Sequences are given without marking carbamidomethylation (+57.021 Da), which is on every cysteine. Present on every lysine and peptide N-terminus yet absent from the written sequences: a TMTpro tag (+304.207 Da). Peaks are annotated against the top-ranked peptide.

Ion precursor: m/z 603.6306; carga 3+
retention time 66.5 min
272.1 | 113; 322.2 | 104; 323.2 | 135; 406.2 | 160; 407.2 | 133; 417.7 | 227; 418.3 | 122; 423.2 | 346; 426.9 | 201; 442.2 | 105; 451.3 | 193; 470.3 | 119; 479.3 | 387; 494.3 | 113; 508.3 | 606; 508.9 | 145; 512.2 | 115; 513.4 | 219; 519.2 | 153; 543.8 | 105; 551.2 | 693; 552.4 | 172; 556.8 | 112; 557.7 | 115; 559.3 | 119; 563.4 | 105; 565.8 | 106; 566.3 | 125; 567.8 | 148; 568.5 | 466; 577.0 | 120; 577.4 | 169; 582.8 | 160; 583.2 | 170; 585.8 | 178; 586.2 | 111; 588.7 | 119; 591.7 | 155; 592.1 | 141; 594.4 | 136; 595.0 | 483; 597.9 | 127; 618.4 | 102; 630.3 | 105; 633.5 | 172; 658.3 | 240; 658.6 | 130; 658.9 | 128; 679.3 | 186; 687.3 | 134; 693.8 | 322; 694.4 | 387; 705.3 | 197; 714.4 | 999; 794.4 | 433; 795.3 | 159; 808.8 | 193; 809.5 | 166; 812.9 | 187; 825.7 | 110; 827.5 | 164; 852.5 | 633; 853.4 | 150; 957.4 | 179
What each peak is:
mz,ion
551.2,y5
852.5,b5
508.3,b6(2+)
794.4,y7
479.3,y8(2+)
423.2,y3
693.8,b10(2+)
658.3,b9(2+)
705.3,b4
679.3,y6
957.4,y8
406.2,b1
795.3,y7 iso1
853.4,b5 iso1
687.3,b4-H2O
597.9,precursor-H2O(3+)
494.3,y4
565.8,b7(2+)
322.2,y2
Match: TPDSFYDQGATFR (very strong)
Mods: only the fixed ones
Theoretical neutral mass: 1807.8702 Da
Precursor error: -0.1 ppm
Matched intensity: 39%
Bond coverage: 9 of 12

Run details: Material from Streptomyces formicae was analysed. Experimental condition: material: whole-cell biomass; medium: SFM agar; time: 5 days growth. Peptides were produced with trypsin as the protease. Acquisition: CID on Orbitrap Eclipse. The fragment scans are low resolution (about ±0.5 m/z).